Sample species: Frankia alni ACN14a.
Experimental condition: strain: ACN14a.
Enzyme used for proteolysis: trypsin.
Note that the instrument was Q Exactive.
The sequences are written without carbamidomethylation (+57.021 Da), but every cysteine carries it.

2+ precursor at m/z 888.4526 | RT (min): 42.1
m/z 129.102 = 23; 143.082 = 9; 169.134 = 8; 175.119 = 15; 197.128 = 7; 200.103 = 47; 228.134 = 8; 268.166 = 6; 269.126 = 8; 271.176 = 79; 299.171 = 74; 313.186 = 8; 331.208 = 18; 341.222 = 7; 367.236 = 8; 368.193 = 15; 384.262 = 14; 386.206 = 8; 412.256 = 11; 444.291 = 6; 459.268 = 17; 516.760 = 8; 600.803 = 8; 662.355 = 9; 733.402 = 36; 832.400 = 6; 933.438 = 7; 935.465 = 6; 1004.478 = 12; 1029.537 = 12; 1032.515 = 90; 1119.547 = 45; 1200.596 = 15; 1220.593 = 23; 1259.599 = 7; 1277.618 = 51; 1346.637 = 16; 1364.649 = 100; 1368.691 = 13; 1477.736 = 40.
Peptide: AAGVISGTSPSDSAMIGVR (99%)
Elemental formula: C73H126N22O27S
Calculated mass: 1774.8883 Da
Error: +1.3 ppm
Matched intensity: 78%
Source protein: Aminoglycoside phosphotransferase domain-containing protein (FRAAL0871, Q0RSC5)
Measured neutral mass: 1774.891 Da
Residues whose order the peaks leave open: S11-D12, S13-M15, G17-V18
Ions assigned:
143.08 b2
175.12 y1
200.10 b3
228.13 int. AGV
271.18 a4
299.17 b4
331.21 y3
384.26 a5
412.26 b5
444.29 y4
516.76 y10(2+)
733.40 y7
935.47 y9
1032.52 y10
1119.55 y11
1220.59 y12
1259.60 y13-H2O
1277.62 y13
1346.64 y14-H2O
1364.65 y14
1477.74 y15